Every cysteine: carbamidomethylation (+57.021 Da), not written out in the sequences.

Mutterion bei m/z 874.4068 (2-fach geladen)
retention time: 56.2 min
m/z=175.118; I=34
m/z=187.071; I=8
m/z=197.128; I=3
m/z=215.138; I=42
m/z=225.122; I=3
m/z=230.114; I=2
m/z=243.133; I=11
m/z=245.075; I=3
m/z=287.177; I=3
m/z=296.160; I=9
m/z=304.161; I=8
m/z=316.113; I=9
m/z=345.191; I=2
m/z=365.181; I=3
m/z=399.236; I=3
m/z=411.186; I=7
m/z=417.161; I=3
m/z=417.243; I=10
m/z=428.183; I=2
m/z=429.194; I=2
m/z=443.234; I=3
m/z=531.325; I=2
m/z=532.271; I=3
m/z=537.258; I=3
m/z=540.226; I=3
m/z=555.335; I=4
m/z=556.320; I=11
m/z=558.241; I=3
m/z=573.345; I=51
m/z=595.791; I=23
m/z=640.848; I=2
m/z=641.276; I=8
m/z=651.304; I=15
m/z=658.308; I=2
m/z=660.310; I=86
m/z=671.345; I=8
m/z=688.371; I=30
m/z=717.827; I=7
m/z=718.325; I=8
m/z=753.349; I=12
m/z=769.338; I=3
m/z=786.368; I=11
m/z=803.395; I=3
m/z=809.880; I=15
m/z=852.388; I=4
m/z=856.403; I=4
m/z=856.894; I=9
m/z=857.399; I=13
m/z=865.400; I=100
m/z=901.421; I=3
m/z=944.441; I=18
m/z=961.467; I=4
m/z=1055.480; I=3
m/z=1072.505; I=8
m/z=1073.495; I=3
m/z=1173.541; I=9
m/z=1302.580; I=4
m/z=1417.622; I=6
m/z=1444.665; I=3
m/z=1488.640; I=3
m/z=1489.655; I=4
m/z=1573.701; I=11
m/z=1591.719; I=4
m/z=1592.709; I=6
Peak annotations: 175.118 y1 +R; 304.161 y2 +E; 573.345 y4 +LR; 688.371 y5 +D; 803.395 y6 +D; 961.467 y8 +SA; 595.791 y10^2 +TQ; 660.310 y11^2 +E; 717.827 y12^2 +D; 753.349 y13^2 +A; 809.880 y14^2 +I; 243.133 b2 +EI; 429.194 b4 +AD; 558.241 b5 +E; 1444.665 b13; 1573.701 b14 +E; 443.234 y3-NH3; 555.335 y4-H2O; 556.320 y4-NH3; 671.345 y5-NH3; 786.368 y6-NH3; 857.399 y7-NH3; 944.441 y8-NH3; 1072.505 y9-NH3; 1173.541 y10-NH3; 1302.580 y11-NH3; 651.304 y11-H2O^2; 1417.622 y12-NH3; 1488.640 y13-NH3; 225.122 b2-H2O; 296.160 b3-H2O; 411.186 b4-H2O; 540.226 b5-H2O; 641.276 b6-H2O; 769.338 b7-H2O; 215.138 a2; 865.400 precursor-H2O^2; 187.071 internal-AD; 230.114 internal-TQ; 245.075 internal-DE; 316.113 internal-ADE; 399.236 internal-LRE; 417.161 internal-ADET; 718.325 y12^2 iso1; 1489.655 y13-NH3 iso1
Rank 1: EIADETQSADDLRER
Estimated probability: 0.99
Molecular formula: C69H114N22O31; Mass error: -1.7 ppm; Intensity explained: 90%; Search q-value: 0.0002; Taxon: Ruegeria pomeroyi; Order not shown by the fragments: T6-Q7, S8-A9, L12-R13

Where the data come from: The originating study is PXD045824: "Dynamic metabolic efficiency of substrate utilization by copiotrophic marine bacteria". The study's record names Alteromonas macleodii and Ruegeria pomeroyi DSS-3. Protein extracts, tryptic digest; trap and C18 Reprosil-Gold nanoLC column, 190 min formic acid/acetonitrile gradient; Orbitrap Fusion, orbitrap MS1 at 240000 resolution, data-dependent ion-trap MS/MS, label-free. Protease: trypsin. Instrument | Orbitrap Fusion.